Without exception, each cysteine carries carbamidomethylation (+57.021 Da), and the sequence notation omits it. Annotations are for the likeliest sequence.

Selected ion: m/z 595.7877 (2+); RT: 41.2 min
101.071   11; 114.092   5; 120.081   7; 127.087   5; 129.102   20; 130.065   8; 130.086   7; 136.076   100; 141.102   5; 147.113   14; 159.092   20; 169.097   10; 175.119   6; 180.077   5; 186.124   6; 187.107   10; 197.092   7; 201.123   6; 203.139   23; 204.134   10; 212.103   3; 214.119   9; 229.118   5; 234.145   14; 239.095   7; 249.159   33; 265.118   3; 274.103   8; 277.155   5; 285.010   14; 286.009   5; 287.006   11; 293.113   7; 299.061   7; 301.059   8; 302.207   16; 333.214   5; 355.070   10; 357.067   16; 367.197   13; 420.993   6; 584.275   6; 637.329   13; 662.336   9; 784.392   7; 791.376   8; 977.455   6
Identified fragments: y1 +K at 147.113; y2 +S at 234.145; y3 +V at 333.214; y6 +EEA at 662.336; y7 +E at 791.376; y8 +W at 977.455; b2 +VN at 214.119; y1-18 at 129.102; y1-17 at 130.086; b2-17 at 197.092; a2 at 186.124; imm W at 159.092
Hits:
1. VNWEEEAVSK	99%
Modified residues: none | Calculated mass: 1189.5615 Da | Intensity explained: 23% | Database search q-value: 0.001 | Measured neutral mass: 1189.561 Da

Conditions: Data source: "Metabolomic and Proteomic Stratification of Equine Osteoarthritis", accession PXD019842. Sample origin: Equus caballus. Proteolysis: trypsin. The instrument used was Q Exactive.